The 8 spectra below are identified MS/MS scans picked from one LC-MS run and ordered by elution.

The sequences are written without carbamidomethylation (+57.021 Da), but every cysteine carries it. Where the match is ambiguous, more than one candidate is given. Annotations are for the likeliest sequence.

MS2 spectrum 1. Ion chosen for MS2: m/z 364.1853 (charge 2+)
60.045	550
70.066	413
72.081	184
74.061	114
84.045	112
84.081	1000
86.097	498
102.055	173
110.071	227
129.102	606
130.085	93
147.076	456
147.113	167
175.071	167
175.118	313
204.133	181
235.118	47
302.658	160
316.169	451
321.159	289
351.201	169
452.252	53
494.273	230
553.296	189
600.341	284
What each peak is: 147.11 [y1 +K], 204.13 [y2 +G], 351.20 [y3 +F], 452.25 [y4 +T], 553.30 [y5 +T], 175.07 [b2 +SS], 129.10 [y1-H2O], 130.09 [y1-NH3], 60.05 [a1], 147.08 [a2], 74.06 [T immonium], 84.08 [K-NH3 immonium]
Shortlist:
1. SSTTFGK, probability 99%
Formula: C31H50N8O12 | Precursor error: +1.7 ppm | Explained intensity: 53% | Cleavages seen: 5 of 6 | Organism: Pseudomonas putida

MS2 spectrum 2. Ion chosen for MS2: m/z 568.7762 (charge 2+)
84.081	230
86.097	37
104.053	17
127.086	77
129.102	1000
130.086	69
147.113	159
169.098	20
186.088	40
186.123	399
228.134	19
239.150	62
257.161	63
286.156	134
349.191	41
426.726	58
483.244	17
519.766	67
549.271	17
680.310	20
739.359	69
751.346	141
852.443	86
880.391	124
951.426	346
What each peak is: 147.11 [y1 +K], 349.19 [y3 +AM], 549.27 [y5 +AE], 680.31 [y6 +M], 751.35 [y7 +A], 880.39 [y8 +E], 951.43 [y9 +A], 186.12 [b2 +GK], 257.16 [b3 +A], 129.10 [y1-H2O], 130.09 [y1-NH3], 169.10 [b2-NH3], 239.15 [b3-H2O], 84.08 [K-NH3 immonium], 104.05 [M immonium]
Shortlist:
1. GKAEAMAEAMK, probability 99%
Formula: C46H81N13O16S2 | Precursor error: +1.1 ppm | Explained intensity: 82% | Cleavages seen: 7 of 10 | Organism: Pseudomonas putida

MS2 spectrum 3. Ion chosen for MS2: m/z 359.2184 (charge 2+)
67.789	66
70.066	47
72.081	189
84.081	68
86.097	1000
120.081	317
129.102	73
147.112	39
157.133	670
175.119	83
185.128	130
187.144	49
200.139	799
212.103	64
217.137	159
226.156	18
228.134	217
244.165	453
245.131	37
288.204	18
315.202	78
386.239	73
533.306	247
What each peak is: 147.11 [y1 +K], 244.17 [y2 +P], 315.20 [y3 +A], 386.24 [y4 +A], 533.31 [y5 +F], 185.13 [b2 +AL], 129.10 [y1-H2O], 226.16 [y2-H2O], 157.13 [a2], 70.07 [P immonium], 84.08 [K-NH3 immonium], 86.10 [L/I immonium], 120.08 [F immonium]
Shortlist:
1. ALFAAPK, probability 98%
Formula: C35H56N8O8 | Precursor error: +0.2 ppm | Explained intensity: 66% | Cleavages seen: 5 of 6 | Organism: Pseudomonas putida

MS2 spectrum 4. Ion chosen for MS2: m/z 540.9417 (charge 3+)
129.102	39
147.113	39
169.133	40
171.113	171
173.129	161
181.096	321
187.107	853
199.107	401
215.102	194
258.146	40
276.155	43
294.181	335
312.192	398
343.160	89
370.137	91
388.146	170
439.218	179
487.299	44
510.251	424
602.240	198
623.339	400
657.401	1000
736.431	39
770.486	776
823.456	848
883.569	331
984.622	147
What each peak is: 147.11 [y1 +K], 276.16 [y2 +E], 439.22 [y3 +Y], 510.25 [y4 +A], 623.34 [y5 +I], 736.43 [y6 +L], 823.46 [y7 +S], 215.10 [b2 +DV], 343.16 [b3 +Q], 602.24 [b6 +GSD], 129.10 [y1-H2O], 258.15 [y2-H2O], 187.11 [a2], 388.15 [int. QGSD]
Shortlist:
1. DVQGSDPVSLIAYEK, probability 99%
Formula: C71H113N17O26 | Precursor error: -0.6 ppm | Explained intensity: 46% | Cleavages seen: 10 of 14 | Organism: Pseudomonas putida
Likely co-fragmented peptide: PTIIGLAAVAR (2+), giving 199.11 [b2], 312.19 [b3], 487.30 [y5], 657.40 [y7], 770.49 [y8], 883.57 [y9], 984.62 [y10]

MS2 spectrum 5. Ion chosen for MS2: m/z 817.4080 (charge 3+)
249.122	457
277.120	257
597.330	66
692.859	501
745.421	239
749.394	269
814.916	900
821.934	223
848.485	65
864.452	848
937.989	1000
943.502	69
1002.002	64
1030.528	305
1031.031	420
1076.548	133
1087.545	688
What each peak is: 692.86 [y12++], 749.39 [y13++ +I], 814.92 [y14++ +M], 864.45 [y15++ +V], 937.99 [y16++ +F], 1002.00 [y17++ +Q], 1030.53 [y18++ +G], 1087.55 [y19++ +N], 277.12 [b2 +FE], 249.12 [a2], 1031.03 [y18++ isotope]
Shortlist:
1. FENGQFVMIGLQQDNGRPLMR, probability 90%
Formula: C106H168N32O31S2 | Precursor error: +1.1 ppm | Explained intensity: 88% | Cleavages seen: 8 of 20 | Organism: Pseudomonas putida

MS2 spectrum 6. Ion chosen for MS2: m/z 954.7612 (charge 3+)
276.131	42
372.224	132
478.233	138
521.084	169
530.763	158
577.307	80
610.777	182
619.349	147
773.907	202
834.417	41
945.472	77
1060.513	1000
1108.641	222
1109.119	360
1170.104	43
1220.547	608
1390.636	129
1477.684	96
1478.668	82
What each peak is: 478.23 [y4], 577.31 [y5 +V], 834.42 [y7 +AW], 1060.51 [y9 +PE], 530.76 [y9++], 1220.55 [y10 +C], 610.78 [y10++], 1390.64 [y12 +GI], 1477.68 [y13 +S]
Shortlist:
1. TDKSQQFASDNYSGICPEAWVAMEK, probability 90%
Formula: C123H184N32O43S2 | Precursor error: -0.7 ppm | Explained intensity: 62% | Cleavages seen: 7 of 24 | Organism: Pseudomonas putida

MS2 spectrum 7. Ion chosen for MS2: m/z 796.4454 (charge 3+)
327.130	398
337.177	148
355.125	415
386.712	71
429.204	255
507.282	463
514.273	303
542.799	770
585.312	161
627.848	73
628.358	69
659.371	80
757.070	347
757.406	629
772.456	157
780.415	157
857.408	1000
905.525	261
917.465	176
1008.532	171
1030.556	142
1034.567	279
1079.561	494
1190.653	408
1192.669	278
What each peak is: 905.53 [y8], 1034.57 [y9 +E], 1190.65 [y11 +GV], 337.18 [b6++], 386.71 [b7++ +V], 507.28 [b9++ +LQ], 542.80 [b10++ +A], 627.85 [b12++ +LG]
Shortlist:
1. HLVDAHVLQALGVEGYLVNIAR, probability 90%
Formula: C108H175N31O30 | Precursor error: +0.9 ppm | Explained intensity: 32% | Cleavages seen: 8 of 21 | Organism: Pseudomonas putida

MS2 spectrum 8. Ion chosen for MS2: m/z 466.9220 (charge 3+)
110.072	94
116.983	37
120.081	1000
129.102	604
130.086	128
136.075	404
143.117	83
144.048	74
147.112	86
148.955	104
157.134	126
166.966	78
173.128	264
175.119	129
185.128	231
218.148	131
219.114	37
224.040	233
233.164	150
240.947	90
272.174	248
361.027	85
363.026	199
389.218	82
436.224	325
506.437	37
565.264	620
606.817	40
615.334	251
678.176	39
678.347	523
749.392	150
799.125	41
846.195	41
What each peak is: 175.12 [y1 +R], 436.22 [y3 +FN], 565.26 [y4 +E], 678.35 [y5 +I], 110.07 [H immonium], 120.08 [F immonium]
Shortlist:
1. KHLNEVIEFNR, probability 99%
Formula: C62H99N19O18 | Precursor error: +1.9 ppm | Explained intensity: 40% | Cleavages seen: 4 of 10

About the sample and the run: The material is from Pseudomonas putida KT2440. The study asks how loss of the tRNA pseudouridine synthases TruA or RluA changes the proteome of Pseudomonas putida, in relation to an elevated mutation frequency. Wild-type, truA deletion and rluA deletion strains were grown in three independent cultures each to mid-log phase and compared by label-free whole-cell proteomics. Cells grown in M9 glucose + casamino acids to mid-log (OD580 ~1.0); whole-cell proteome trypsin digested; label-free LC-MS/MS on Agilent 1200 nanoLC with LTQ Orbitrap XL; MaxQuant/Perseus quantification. Recorded for this sample: strain: PaW85 (KT2440 isogenic); material: whole cells; genotype: rluA deletion; medium: M9 glucose + casamino acids; time: mid-log phase. The peptides result from digestion with trypsin. The mass spectrometer used for acquisition was LTQ Orbitrap XL.